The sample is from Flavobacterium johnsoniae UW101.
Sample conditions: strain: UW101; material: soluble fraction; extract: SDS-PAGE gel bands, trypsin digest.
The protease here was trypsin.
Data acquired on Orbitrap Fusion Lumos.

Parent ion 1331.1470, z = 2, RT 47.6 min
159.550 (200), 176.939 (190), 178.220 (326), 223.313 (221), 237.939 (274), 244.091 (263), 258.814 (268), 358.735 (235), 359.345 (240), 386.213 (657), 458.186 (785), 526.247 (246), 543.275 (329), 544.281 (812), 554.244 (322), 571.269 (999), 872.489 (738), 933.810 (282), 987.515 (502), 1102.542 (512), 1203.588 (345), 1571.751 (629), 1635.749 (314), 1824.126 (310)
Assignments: b_5 (571.269) | y_5 (544.281) | b_4 (458.186) | y_8 (872.489) | y_3 (386.213) | y_15-CH4SO (1571.751) | y_10 (1102.542) | y_9 (987.515) | y_11 (1203.588) | a_5 (543.275) | b_5-NH3 (554.244) | y_15 (1635.749) | int(EN) (244.091)
Suggested sequence: DVENILQTLGM(ox)DLTDDSIKGTPNR
Est. probability: 90%
PTMs: oxidation on M11
Molecular formula: C110H185N31O43S
Calculated mass: 2660.2963 Da
Mass error: -6.3 ppm
Explained intensity: 72%
Bonds covered: 9 of 23
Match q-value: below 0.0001
Source protein: GTP cyclohydrolase 1 (folE, A5FHM7)
Measured neutral mass: 2660.279 Da
Order not shown by the fragments: D1-N4, L6-L9, G10-L13, S17-K19, G20-T21, P22-R24